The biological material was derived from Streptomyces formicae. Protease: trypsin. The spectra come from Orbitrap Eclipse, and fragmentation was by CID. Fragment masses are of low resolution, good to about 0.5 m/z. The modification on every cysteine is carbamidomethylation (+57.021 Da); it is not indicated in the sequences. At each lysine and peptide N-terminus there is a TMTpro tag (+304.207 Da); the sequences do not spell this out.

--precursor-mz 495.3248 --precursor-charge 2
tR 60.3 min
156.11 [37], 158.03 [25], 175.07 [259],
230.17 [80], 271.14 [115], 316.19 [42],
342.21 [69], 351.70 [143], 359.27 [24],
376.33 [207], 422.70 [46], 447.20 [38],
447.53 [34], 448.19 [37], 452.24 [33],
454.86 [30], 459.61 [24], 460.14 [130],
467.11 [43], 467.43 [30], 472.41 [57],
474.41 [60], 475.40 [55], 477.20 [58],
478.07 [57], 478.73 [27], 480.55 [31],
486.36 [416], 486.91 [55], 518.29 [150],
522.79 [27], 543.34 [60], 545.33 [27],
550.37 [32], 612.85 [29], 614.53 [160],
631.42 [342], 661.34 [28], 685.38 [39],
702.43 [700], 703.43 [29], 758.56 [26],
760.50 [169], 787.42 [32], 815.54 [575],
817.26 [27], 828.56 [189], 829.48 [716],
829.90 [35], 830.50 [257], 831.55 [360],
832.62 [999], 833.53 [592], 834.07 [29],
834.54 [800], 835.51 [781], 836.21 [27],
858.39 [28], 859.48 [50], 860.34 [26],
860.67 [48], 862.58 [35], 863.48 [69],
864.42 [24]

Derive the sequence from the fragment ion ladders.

The 2+ precursor at m/z 495.3248 corresponds to a neutral mass of 988.635 Da.

y ladder as read from the C-terminus, with water plus a proton (19.018) as the base:
y1 175.07: +156.05 = R
y3 359.27: +184.20 = possibly A + L/I, or P + S (order not shown)
y4 472.41: +113.14 = L/I
y5 543.34: +70.93 = A
y6 614.53: +71.19 = A
The whole peptide (MH+) lies 375.11 above the last y ion, matching A with the terminal +304.21

b ladder from the N-terminus, baseline proton = 1.007:
b1 376.33: +375.32 = A with the terminal +304.21
b2 447.20: +70.87 = A
b3 518.29: +71.09 = A
b4 631.42: +113.13 = L/I
b5 702.43: +71.01 = A
b6 815.54: +113.11 = L/I
Last b -> MH+ - H2O (whole peptide): 156.09 = R

With a calculated mass of 988.635 Da, AAALALR is the matched peptide. The ladders do not distinguish L from I.

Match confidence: secure, 99%
Matched peaks: 175.07 = y1, 359.27 = y3, 472.41 = y4, 543.34 = y5, 614.53 = y6, 376.33 = b1, 447.20 = b2, 518.29 = b3, 631.42 = b4, 702.43 = b5, 815.54 = b6, 271.14 = y2-NH3, 342.21 = y3-NH3, 486.36 = p-H2O^2, 703.43 = b5 13C